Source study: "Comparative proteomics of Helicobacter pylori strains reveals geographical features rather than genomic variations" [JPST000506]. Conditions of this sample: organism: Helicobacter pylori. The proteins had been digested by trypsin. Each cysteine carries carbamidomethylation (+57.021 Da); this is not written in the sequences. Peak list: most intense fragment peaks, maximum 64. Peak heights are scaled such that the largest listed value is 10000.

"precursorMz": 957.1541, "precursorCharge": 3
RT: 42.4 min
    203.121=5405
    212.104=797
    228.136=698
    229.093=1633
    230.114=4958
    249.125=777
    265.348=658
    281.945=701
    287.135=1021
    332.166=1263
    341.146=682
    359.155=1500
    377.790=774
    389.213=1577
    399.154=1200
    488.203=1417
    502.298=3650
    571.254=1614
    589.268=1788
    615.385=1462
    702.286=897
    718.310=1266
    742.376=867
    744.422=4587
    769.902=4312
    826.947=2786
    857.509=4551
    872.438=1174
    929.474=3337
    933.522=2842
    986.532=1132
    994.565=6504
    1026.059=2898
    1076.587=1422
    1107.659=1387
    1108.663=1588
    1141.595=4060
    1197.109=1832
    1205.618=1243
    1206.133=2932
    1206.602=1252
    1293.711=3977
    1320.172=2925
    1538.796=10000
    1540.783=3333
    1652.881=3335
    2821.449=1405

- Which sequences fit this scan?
  VMTQEETGQTLIGGMGELHLEIIVDR, probability 99%

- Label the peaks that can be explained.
  203.121 → a2
212.104 → internal TQ-H2O
228.136 → internal IGG
230.114 → internal TQ
287.135 → internal TGQ
332.166 → b3
341.146 → internal TQE-H2O
359.155 → internal TQE
389.213 → y3
488.203 → internal TQEE
502.298 → y4
571.254 → b5-H2O
589.268 → b5
615.385 → y5
718.310 → b6
744.422 → y6
769.902 → y14^2+
857.509 → y7
933.522 → y17^2+
994.565 → y8
1026.059 → y19^2+
1076.587 → y20^2+
1107.659 → y9
1108.663 → y9 isotope
1197.109 → y22-NH3^2+
1205.618 → y22^2+
1293.711 → y11
1320.172 → y24^2+
1538.796 → y14

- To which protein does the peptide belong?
  Elongation factor G (fusA, P56002, Helicobacter pylori), residues 439 to 464.

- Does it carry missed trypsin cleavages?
  Zero missed sites.

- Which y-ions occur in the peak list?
  y3, y4, y5, y6, y7, y8, y9, y11, y14, y17, y19, y20, y22 and y24.

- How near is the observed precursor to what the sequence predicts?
  Against the calculated m/z of 957.1527, the error is +1.5 ppm.